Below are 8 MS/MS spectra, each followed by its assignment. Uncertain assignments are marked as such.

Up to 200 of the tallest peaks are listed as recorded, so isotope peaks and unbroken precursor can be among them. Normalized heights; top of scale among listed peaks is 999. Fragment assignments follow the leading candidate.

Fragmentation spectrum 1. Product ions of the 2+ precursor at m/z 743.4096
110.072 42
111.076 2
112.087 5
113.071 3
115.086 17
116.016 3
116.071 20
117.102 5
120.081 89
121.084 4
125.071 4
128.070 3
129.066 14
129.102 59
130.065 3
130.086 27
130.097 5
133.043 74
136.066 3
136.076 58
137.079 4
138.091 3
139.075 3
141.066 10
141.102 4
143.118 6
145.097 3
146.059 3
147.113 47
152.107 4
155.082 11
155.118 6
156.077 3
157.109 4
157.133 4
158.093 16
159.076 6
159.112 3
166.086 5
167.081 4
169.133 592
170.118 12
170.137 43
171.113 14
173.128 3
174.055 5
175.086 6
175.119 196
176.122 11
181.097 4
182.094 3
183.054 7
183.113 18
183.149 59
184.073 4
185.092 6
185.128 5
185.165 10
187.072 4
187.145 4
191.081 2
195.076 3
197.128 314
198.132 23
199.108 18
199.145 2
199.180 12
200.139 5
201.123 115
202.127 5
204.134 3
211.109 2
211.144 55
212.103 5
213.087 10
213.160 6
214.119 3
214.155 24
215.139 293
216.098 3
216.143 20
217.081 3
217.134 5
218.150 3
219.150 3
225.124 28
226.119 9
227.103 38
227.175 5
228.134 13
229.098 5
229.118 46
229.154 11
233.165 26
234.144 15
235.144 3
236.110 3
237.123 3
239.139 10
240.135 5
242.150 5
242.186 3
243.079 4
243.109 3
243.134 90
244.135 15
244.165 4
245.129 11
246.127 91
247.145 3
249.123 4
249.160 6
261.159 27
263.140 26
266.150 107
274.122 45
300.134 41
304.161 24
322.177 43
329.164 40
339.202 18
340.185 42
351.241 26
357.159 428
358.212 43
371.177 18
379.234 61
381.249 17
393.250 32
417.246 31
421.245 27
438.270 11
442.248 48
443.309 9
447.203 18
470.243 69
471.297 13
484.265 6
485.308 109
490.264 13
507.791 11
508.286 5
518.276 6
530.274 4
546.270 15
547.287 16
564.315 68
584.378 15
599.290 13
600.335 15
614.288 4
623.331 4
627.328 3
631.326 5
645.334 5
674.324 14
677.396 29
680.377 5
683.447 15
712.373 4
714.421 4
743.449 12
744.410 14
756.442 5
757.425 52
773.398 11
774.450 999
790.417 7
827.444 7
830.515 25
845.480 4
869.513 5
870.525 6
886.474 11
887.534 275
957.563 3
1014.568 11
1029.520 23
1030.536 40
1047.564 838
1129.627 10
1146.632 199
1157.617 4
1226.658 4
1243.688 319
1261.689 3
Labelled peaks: 175.12: y1 | 304.16: y2 | 417.25: y3 | 564.32: y4 | 677.40: y5 | 774.45: y6 | 887.53: y7 | 1047.56: y8 | 1146.63: y9 | 1243.69: y10 | 243.13: b2 | 340.19: b3 | 599.29: b5 | 712.37: b6 | 157.11: y1-H2O | 158.09: y1-NH3 | 547.29: y4-NH3 | 756.44: y6-H2O | 757.43: y6-NH3 | 1030.54: y8-NH3 | 1226.66: y10-NH3 | 225.12: b2-H2O | 322.18: b3-H2O | 421.25: b4-H2O | 215.14: a2 | 169.13: int(PV-CO) | 183.15: int(LP-CO) | 197.13: int(PV) | 211.14: int(LP) | 233.17: int(IF-CO) | 246.13: int(C[Carbamidomethyl]L-CO) | 261.16: int(IF) | 274.12: int(C[Carbamidomethyl]L) | 357.16: int(PVC[Carbamidomethyl]) | 358.21: int(PIF) | 371.18: int(C[Carbamidomethyl]LP) | 470.24: int(LPVC[Carbamidomethyl]) | 471.30: int(LPIF) | 600.34: int(PIFLE) | 680.38: int(PVC[Carbamidomethyl]LPI) | 112.09: imm(R-NH3) | 120.08: imm(F) | 133.04: imm(C(cam)) | 121.08: imm(F) M+1 | 170.14: int(PV-CO) M+1 | 176.12: y1 M+1 | 198.13: int(PV) M+1 | 216.14: a2 M+1 | 244.14: b2 M+1
Interpretation: ELPVC[Carbamidomethyl]LPIFLER
Est. probability: 99%
Not ruled out: -
Intensity explained: 76%
Residues whose order the peaks leave open: E1-L2

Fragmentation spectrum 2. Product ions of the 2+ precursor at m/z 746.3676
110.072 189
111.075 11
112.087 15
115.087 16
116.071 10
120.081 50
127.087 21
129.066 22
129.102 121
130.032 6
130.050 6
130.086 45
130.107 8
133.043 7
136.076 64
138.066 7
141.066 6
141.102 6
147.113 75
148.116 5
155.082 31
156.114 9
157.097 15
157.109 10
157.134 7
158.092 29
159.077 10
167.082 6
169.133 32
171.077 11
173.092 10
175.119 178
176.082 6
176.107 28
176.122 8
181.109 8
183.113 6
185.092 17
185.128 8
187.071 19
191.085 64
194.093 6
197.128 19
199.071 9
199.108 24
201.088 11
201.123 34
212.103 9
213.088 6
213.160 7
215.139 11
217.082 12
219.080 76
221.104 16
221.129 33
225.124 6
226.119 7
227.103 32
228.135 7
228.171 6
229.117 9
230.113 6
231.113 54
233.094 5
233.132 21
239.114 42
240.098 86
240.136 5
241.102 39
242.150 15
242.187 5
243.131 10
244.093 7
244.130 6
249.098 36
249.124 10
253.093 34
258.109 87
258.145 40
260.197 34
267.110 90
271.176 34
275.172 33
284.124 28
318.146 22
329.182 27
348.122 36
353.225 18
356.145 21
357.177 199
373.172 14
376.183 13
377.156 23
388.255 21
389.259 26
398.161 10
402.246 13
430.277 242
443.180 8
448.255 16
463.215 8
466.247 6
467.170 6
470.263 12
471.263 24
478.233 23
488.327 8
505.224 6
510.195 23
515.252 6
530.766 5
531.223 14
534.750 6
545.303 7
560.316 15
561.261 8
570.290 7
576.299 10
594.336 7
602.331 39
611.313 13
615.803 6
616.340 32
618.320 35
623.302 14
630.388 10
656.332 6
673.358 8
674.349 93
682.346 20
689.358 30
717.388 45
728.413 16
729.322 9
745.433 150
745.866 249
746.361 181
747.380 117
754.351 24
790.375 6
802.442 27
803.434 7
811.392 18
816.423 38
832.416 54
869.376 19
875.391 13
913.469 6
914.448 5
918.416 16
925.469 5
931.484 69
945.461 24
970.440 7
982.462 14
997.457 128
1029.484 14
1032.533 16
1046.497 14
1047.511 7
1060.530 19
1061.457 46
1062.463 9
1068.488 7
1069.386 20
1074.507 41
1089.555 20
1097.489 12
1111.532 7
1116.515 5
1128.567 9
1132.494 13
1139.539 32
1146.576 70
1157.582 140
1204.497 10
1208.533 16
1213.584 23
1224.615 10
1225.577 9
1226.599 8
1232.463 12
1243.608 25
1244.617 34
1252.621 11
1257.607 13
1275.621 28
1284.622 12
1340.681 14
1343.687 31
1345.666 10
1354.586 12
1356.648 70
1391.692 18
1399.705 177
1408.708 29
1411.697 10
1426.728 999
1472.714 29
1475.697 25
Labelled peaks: 175.12: y1 | 430.28: y4 | 545.30: y5 | 616.34: y6 | 816.42: y8 | 945.46: y9 | 1074.51: y10 | 615.80: y11++ | 1343.69: y12 | 875.39: b7 | 1061.46: b9 | 1132.49: b10 | 157.11: y1-H2O | 158.09: y1-NH3 | 271.18: y2-NH3 | 1213.58: y11-NH3 | 197.13: b2-CH4SO | 611.31: b5-CH4SO | 729.32: b6-NH3 | 811.39: b7-CH4SO | 997.46: b9-CH4SO | 1068.49: b10-CH4SO | 1139.54: b11-CH4SO | 1252.62: b12-CH4SO | 233.13: a2 | 745.87: parent++ | 112.09: imm(R-NH3) | 176.12: y1 M+1 | 1062.46: b9 M+1
Interpretation: M[Oxidation]LREEAEADAALR as its M+1 isotope
Est. probability: 90%
Not ruled out: -
Intensity explained: 19%
Residues whose order the peaks leave open: A6-E7, A11-L12

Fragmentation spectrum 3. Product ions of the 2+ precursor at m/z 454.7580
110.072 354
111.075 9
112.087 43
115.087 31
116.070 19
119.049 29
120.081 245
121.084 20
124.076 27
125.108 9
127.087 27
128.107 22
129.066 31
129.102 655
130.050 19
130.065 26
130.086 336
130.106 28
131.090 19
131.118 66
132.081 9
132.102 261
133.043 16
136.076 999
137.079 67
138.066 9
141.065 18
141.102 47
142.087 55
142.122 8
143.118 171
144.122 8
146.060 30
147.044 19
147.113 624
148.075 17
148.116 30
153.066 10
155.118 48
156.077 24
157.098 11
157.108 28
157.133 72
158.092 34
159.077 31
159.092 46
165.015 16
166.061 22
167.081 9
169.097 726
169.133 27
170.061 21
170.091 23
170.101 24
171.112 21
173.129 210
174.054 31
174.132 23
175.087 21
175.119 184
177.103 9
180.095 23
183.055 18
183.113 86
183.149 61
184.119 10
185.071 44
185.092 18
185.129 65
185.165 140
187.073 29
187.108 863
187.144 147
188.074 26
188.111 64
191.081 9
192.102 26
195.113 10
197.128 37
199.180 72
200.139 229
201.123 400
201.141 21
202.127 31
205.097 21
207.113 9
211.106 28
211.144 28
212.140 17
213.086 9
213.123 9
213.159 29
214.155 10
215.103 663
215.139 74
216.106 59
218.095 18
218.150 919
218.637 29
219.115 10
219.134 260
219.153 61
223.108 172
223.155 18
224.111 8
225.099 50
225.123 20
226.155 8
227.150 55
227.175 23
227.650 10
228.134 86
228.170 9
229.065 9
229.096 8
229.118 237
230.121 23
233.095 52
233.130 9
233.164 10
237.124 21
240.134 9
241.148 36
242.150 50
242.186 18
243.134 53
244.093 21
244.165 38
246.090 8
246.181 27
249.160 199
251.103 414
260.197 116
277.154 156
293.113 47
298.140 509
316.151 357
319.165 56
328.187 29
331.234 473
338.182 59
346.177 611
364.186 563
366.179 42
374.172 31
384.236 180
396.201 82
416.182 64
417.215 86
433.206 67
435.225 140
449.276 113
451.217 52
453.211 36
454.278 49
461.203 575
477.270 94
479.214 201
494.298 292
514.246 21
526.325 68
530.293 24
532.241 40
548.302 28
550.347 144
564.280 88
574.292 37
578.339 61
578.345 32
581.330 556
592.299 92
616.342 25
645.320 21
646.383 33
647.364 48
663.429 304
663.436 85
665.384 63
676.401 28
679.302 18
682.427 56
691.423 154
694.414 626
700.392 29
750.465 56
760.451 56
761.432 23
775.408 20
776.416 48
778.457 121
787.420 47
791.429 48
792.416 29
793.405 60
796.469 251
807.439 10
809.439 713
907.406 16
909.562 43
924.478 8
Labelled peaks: 147.11: y1 | 218.15: y2 | 331.23: y3 | 494.30: y4 | 581.33: y5 | 694.41: y6 | 809.44: y7 | 215.10: b2 | 328.19: b3 | 129.10: y1-H2O | 130.09: y1-NH3 | 200.14: y2-H2O | 201.12: y2-NH3 | 477.27: y4-NH3 | 676.40: y6-H2O | 791.43: y7-H2O | 792.42: y7-NH3 | 187.11: a2 | 298.14: int(DLS-H2O) | 316.15: int(DLS) | 346.18: int(LSY-H2O) | 364.19: int(LSY) | 435.23: int(SYIA) | 479.21: int(DLSY) | 136.08: imm(Y) | 131.09: y1-NH3 M+1 | 137.08: imm(Y) M+1 | 148.12: y1 M+1 | 188.11: a2 M+1 | 201.14: y2-H2O M+1 | 202.13: y2-NH3 M+1 | 216.11: b2 M+1
Interpretation: VDLSYIAK
Est. probability: 99%
Not ruled out: -
Intensity explained: 52%
Residues whose order the peaks leave open: none

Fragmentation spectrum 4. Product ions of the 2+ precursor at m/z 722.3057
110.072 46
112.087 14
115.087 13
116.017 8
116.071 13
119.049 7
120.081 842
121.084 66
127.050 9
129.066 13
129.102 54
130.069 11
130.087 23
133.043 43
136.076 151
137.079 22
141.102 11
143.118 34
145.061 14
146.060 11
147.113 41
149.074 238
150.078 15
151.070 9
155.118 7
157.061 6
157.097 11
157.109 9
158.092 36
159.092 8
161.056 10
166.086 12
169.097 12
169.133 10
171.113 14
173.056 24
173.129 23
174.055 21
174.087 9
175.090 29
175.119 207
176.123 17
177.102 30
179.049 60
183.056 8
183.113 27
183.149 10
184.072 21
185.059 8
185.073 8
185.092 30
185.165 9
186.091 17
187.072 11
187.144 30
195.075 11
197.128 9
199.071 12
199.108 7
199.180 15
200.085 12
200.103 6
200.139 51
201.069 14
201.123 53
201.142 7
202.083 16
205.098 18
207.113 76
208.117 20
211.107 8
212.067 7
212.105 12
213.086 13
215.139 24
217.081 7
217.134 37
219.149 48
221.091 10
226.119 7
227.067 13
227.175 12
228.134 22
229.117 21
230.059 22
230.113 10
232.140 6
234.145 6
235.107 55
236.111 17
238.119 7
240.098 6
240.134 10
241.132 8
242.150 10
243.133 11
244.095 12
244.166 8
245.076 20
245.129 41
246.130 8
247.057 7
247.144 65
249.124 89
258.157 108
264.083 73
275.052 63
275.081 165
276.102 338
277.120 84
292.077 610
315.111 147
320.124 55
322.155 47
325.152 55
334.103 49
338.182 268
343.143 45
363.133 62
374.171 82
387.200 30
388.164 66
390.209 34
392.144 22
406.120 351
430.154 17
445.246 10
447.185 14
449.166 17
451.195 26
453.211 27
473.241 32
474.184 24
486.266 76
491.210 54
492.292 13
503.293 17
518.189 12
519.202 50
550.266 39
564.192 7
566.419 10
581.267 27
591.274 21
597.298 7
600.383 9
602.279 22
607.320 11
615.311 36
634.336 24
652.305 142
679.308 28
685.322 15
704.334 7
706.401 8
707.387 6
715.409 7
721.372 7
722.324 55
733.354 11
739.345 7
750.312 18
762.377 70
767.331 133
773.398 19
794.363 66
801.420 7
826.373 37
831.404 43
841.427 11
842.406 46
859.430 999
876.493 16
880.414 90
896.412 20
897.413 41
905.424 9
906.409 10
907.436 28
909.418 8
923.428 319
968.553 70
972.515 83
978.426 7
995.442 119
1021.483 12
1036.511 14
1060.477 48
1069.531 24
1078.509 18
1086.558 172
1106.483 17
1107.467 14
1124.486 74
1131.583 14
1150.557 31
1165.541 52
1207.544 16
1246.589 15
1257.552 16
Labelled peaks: 175.12: y1 | 338.18: y2 | 453.21: y3 | 581.27: y4 | 652.31: y5 | 767.33: y6 | 880.41: y7 | 995.44: y8 | 1124.49: y9 | 173.06: b2 | 320.12: b3 | 449.17: b4 | 564.19: b5 | 157.11: y1-H2O | 158.09: y1-NH3 | 750.31: y6-NH3 | 1106.48: y9-H2O | 1107.47: y9-NH3 | 145.06: a2 | 392.14: int(FED) | 430.15: int(DAQD) | 112.09: imm(R-NH3) | 120.08: imm(F) | 136.08: imm(Y) | 121.08: imm(F) M+1 | 137.08: imm(Y) M+1 | 176.12: y1 M+1
Interpretation: N[Deamidated]GFEDLDAQDYR
Est. probability: 98%
Not ruled out: -
Intensity explained: 25%
Residues whose order the peaks leave open: N1-G2

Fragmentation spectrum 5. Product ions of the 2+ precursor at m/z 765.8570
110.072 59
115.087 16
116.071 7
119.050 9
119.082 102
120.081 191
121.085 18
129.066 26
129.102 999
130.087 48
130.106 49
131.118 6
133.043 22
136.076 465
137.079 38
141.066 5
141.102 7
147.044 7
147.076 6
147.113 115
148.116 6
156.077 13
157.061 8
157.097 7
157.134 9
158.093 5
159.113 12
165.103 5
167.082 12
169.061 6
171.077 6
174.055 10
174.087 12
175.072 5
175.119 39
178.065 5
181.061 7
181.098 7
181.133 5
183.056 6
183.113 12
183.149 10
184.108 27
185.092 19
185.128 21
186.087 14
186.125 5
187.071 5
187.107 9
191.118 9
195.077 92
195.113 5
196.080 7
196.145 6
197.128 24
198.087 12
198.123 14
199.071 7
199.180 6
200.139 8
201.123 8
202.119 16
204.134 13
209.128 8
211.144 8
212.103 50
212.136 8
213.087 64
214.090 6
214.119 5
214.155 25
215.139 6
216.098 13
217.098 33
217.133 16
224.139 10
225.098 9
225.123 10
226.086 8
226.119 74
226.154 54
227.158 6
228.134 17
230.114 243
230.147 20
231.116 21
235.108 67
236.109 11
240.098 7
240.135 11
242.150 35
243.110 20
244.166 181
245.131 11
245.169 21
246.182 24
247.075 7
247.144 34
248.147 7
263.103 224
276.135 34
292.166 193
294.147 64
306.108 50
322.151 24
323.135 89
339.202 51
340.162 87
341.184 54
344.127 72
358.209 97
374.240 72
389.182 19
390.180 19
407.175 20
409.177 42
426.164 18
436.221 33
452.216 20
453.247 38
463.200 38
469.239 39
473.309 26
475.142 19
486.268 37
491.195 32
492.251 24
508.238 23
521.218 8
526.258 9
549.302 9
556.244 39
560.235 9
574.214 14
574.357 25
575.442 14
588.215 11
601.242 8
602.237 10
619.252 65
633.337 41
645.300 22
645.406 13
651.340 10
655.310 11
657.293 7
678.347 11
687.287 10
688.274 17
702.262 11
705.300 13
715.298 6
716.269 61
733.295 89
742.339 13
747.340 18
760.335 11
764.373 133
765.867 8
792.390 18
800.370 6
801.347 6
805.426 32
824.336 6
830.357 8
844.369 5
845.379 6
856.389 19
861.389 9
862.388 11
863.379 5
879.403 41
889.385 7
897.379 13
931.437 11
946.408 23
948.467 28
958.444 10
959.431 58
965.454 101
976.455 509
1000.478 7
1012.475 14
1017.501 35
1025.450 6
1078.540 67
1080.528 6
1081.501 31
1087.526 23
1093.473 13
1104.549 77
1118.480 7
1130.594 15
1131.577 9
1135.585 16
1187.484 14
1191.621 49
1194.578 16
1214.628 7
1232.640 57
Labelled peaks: 147.11: y1 | 244.17: y2 | 358.21: y3 | 486.27: y4 | 633.34: y5 | 879.40: y7 | 976.46: y8 | 1104.55: y9 | 263.10: b2 | 426.16: b3 | 897.38: b7 | 129.10: y1-H2O | 130.09: y1-NH3 | 226.15: y2-H2O | 341.18: y3-NH3 | 469.24: y4-NH3 | 861.39: y7-H2O | 958.44: y8-H2O | 959.43: y8-NH3 | 1087.53: y9-NH3 | 235.11: a2 | 340.16: int(QNP) | 344.13: int(PDM) | 390.18: int(FQN) | 407.18: int(MFQ) | 491.20: int(PDMF) | 521.22: int(MFQN) | 619.25: int(PDMFQ) | 733.30: int(PDMFQN) | 120.08: imm(F) | 136.08: imm(Y) | 121.09: imm(F) M+1 | 130.11: y1-H2O M+1 | 137.08: imm(Y) M+1 | 148.12: y1 M+1 | 227.16: y2-H2O M+1 | 236.11: a2 M+1 | 245.17: y2 M+1 | 862.39: y7-H2O M+1
Interpretation: FDYKPDMFQNPK as its M+1 isotope
Est. probability: 99%
Not ruled out: -
Intensity explained: 52%
Residues whose order the peaks leave open: F1-D2, D6-M7

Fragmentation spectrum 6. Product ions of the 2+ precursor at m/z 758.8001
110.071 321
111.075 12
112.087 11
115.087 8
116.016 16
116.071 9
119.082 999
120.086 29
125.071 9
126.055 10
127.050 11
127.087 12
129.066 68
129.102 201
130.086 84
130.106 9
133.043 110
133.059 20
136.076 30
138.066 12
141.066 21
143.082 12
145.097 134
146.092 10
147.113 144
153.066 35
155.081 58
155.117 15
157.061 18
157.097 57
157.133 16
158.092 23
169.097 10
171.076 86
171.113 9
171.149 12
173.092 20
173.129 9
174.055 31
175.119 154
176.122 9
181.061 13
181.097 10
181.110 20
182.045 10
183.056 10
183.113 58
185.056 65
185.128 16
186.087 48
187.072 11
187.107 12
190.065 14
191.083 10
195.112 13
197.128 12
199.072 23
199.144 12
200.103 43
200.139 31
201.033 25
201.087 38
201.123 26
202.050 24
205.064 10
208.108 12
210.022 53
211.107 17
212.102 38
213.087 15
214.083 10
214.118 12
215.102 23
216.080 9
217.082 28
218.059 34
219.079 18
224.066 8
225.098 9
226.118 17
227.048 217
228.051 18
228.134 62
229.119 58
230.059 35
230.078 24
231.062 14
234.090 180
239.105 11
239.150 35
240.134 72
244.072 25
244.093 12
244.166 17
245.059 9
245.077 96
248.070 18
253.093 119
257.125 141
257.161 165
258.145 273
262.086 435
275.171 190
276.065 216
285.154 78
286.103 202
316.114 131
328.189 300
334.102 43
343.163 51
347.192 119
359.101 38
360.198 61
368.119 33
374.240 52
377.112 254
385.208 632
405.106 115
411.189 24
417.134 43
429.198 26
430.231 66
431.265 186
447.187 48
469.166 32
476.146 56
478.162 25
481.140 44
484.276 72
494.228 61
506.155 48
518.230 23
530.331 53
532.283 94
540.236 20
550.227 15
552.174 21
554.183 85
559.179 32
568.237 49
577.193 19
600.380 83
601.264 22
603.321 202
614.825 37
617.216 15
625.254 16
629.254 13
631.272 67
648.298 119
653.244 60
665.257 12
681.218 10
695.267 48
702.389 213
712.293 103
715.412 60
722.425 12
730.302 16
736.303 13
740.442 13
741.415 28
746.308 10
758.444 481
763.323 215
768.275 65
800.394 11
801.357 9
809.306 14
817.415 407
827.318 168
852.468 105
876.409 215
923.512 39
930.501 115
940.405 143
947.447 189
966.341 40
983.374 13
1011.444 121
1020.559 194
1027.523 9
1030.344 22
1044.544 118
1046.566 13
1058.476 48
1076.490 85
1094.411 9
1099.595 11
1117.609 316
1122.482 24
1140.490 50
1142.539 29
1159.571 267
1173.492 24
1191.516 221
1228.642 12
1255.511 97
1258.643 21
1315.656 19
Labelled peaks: 147.11: y1 | 347.19: y3 | 494.23: y4 | 712.29: y5 | 827.32: y6 | 940.41: y7 | 1011.44: y8 | 1140.49: y9 | 1255.51: y10 | 262.09: b2 | 377.11: b3 | 506.16: b4 | 577.19: b5 | 129.10: y1-H2O | 130.09: y1-NH3 | 258.15: y2-H2O | 430.23: y4-CH4SO | 648.30: y5-CH4SO | 695.27: y5-NH3 | 763.32: y6-CH4SO | 809.31: y6-H2O | 876.41: y7-CH4SO | 947.45: y8-CH4SO | 1076.49: y9-CH4SO | 1122.48: y9-H2O | 1191.52: y10-CH4SO | 244.07: b2-H2O | 359.10: b3-H2O | 559.18: b5-H2O | 234.09: a2 | 478.16: a4 | 133.04: imm(C(cam)) | 130.11: y1-H2O M+1
Interpretation: TC[Carbamidomethyl]DEALDW[Dioxidation]M[Oxidation]AEK
Est. probability: 90%
Not ruled out: -
Intensity explained: 27%
Residues whose order the peaks leave open: T1-C2, A10-E11

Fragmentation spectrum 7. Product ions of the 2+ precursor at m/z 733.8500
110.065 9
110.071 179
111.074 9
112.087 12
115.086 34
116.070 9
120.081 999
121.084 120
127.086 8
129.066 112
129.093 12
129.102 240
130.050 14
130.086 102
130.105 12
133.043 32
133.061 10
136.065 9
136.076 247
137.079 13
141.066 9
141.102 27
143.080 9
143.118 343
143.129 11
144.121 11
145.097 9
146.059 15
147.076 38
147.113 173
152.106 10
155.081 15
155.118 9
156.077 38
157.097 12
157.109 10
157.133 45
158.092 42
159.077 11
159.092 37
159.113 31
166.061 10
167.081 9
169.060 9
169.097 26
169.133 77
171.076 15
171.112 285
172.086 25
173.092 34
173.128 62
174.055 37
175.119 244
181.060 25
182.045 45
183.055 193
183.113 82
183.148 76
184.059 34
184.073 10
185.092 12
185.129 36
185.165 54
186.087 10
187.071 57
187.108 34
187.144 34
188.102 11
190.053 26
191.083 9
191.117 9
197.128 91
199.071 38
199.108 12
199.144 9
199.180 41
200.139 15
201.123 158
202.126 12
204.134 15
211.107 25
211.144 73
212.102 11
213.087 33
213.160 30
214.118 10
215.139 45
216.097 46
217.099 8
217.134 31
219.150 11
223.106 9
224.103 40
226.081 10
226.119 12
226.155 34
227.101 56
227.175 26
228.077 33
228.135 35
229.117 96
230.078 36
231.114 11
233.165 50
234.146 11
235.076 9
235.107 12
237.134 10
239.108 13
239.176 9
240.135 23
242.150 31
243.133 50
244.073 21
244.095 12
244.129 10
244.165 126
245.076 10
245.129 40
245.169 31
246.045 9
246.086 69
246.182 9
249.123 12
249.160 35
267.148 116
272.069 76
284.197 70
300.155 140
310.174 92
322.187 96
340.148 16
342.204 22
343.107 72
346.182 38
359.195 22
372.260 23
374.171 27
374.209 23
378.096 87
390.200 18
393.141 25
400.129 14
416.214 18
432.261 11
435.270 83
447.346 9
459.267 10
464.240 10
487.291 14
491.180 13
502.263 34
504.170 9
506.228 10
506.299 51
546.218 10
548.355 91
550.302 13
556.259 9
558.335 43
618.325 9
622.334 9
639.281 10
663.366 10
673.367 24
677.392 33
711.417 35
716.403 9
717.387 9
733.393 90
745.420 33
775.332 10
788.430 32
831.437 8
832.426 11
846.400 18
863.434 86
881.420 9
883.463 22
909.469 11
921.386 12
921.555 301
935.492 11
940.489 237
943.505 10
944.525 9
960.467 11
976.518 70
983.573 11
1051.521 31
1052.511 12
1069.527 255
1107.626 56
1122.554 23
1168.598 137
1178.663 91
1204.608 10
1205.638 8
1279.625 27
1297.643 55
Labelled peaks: 175.12: y1 | 346.18: y3 | 459.27: y4 | 558.34: y5 | 673.37: y6 | 863.43: y7 | 976.52: y8 | 378.10: b3 | 491.18: b4 | 157.11: y1-H2O | 158.09: y1-NH3 | 846.40: y7-NH3 | 199.07: b2-CH4SO | 235.08: a2 | 112.09: imm(R-NH3) | 159.09: imm(W)
Interpretation: DM[Oxidation]DLLW[Trp->Kynurenin]DVIGNR
Est. probability: 40%
Not ruled out: -

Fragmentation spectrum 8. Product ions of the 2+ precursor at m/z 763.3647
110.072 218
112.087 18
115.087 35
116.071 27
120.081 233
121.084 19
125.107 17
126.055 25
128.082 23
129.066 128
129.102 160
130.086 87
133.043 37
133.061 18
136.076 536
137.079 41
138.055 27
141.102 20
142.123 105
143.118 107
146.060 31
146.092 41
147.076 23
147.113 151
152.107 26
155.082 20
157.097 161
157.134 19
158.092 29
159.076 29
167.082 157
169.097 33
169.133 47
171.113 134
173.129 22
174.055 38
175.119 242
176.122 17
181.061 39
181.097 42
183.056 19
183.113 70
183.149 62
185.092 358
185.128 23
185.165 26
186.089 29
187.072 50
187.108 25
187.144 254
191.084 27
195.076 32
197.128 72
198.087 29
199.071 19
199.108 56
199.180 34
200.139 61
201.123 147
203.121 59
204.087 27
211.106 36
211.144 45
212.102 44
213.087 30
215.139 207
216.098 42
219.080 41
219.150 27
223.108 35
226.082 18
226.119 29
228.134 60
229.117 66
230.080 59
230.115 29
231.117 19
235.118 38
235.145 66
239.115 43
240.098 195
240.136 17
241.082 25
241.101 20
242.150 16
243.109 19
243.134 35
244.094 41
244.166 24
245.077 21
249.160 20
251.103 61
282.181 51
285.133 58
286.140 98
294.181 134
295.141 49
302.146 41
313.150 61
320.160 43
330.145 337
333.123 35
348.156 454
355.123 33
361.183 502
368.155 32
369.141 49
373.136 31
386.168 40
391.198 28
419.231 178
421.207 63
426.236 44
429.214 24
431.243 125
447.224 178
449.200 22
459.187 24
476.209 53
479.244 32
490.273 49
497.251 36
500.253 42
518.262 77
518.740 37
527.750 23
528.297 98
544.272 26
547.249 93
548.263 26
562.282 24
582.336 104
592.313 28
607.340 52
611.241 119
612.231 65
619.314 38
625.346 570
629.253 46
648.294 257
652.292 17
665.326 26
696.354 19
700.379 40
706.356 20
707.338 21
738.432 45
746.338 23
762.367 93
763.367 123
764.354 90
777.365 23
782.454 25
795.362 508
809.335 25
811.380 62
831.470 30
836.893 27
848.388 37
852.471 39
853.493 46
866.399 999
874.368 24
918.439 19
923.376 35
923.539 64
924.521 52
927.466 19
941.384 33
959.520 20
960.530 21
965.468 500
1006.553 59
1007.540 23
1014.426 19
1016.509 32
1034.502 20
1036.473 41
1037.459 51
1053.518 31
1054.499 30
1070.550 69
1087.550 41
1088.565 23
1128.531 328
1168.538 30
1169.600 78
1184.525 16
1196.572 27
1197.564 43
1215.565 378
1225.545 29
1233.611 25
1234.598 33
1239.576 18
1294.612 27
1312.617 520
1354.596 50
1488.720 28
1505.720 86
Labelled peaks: 147.11: y1 | 294.18: y2 | 696.35: y6 | 811.38: y7 | 1053.52: y9 | 1168.54: y10 | 1239.58: y11 | 1354.60: y12 | 171.11: b2 | 286.14: b3 | 129.10: y1-H2O | 130.09: y1-NH3 | 1036.47: y9-NH3 | 518.74: y9-NH3++ | 143.12: a2 | 120.08: imm(F) | 121.08: imm(F) M+1
Interpretation: VADADELDDSTVFK as its M+1 isotope
Est. probability: 35%
Not ruled out: -

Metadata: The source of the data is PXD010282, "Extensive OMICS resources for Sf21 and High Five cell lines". The study's record names Spodoptera frugiperda and Trichoplusia ni. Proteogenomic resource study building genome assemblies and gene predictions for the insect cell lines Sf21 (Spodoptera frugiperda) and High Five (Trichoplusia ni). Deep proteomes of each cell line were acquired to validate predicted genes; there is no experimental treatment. Proteins were cut into peptides with trypsin. Processing: isotope clusters collapsed and converted to charge 1; other peaks left as measured.